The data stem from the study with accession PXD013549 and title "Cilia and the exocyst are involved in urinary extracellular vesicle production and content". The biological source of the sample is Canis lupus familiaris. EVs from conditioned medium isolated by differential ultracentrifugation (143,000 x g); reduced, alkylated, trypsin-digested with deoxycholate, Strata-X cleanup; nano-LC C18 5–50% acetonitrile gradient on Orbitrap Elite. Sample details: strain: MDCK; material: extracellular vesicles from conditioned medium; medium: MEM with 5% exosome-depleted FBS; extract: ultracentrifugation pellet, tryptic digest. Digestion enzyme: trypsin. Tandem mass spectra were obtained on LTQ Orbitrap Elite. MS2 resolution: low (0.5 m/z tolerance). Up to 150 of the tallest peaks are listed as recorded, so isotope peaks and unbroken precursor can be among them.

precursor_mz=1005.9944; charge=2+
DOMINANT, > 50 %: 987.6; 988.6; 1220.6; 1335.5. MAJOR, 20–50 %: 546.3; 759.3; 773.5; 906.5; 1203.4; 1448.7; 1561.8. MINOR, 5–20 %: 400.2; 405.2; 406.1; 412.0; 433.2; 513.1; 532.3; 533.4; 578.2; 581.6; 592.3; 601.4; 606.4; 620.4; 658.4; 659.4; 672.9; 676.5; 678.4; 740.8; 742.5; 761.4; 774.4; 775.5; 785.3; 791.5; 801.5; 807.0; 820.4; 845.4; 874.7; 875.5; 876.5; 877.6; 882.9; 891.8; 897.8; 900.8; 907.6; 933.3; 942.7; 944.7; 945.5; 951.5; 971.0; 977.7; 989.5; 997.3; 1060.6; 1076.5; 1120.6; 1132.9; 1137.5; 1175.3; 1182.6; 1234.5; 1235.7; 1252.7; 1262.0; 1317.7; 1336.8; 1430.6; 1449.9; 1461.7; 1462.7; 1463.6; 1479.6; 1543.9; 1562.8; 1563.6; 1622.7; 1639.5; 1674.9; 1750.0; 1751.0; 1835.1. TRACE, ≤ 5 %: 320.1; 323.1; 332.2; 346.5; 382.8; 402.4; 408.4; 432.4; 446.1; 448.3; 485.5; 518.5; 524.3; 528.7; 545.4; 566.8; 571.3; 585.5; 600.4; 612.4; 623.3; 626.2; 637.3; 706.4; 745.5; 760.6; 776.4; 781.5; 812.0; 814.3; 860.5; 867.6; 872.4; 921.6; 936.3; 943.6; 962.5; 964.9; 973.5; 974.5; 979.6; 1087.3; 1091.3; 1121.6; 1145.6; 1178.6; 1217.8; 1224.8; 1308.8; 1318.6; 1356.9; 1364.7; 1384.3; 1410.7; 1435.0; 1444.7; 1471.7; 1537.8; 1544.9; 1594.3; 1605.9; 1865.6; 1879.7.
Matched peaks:
m/z 320.1: b3-NH3
m/z 433.2: b4-NH3
m/z 532.3: y4
m/z 545.4: b5-H2O
m/z 546.3: b5-NH3
m/z 658.4: b6-H2O
m/z 676.5: b6
m/z 742.5: y6-NH3
m/z 759.3: y6
m/z 773.5: b7-H2O
m/z 791.5: b7
m/z 820.4: b14^2
m/z 906.5: y15^2
m/z 933.3: b16^2 or y16-H2O^2
m/z 951.5: b8
m/z 997.3: precursor-H2O^2
m/z 1060.6: y9
m/z 1120.6: b10-NH3
m/z 1121.6: b10-NH3 isotope
m/z 1137.5: b10
m/z 1220.6: y10
m/z 1234.5: b11-H2O
m/z 1235.7: b11-H2O isotope
m/z 1252.7: b11
m/z 1317.7: y11-H2O
m/z 1335.5: y11
m/z 1448.7: y12
m/z 1449.9: y12 isotope
m/z 1461.7: b13-H2O
m/z 1479.6: b13
m/z 1561.8: y13
m/z 1562.8: y13 isotope
m/z 1622.7: b14-NH3
m/z 1674.9: y14
Match: QAHILLDC[Carbamidomethyl]GEDNIC[Carbamidomethyl]KPK (high)
Mods: carbamidomethylation on C8 and carbamidomethylation on C14
Formula: C84H139N25O28S2
Monoisotopic mass: 2009.9663 Da
Error: +4.0 ppm
Share of listed intensity explained: 38%
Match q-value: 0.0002
Precursor neutral mass: 2009.974 Da